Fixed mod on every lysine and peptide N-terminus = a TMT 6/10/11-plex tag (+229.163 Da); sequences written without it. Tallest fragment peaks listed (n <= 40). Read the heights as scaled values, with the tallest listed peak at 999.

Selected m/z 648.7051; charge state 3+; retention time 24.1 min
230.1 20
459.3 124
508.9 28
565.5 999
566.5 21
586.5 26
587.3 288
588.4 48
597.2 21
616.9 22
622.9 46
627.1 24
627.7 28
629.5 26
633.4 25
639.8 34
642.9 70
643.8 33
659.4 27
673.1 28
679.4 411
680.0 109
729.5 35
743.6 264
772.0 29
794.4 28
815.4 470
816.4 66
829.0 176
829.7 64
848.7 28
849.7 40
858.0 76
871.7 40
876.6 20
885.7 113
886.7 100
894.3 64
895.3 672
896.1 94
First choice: GANDLDIKAEGNIR
Reliability: 99%
Molecular formula: C77[13C]8H144N22[15N]2O27; Precursor error: +4.8 ppm; Explained intensity: 63%; Bond coverage: 9 of 13; From protein: Collagen alpha-2(V) chain (COL5A2, P05997); Location: 1427-1440; Precursor neutral mass: 1943.093 Da; Stretches of unproven order: G1-D4, A9-E10
Identified fragments: 459.3 is y4, 659.4 is y6, 508.9 is y7(2+), 565.5 is y8(2+), 622.9 is y9(2+), 587.3 is b4, 815.4 is b6, 743.6 is b10(2+), 772.0 is b11(2+), 829.0 is b12(2+), 885.7 is b13(2+), 679.4 is y10(2+) or b9(2+), 816.4 is b6 M+1

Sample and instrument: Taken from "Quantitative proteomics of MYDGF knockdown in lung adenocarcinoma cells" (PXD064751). Sample from Homo sapiens. The protease used was trypsin. Acquisition: CID on Orbitrap Fusion Lumos. Fragments were measured at unit resolution, so match them within 0.5 m/z.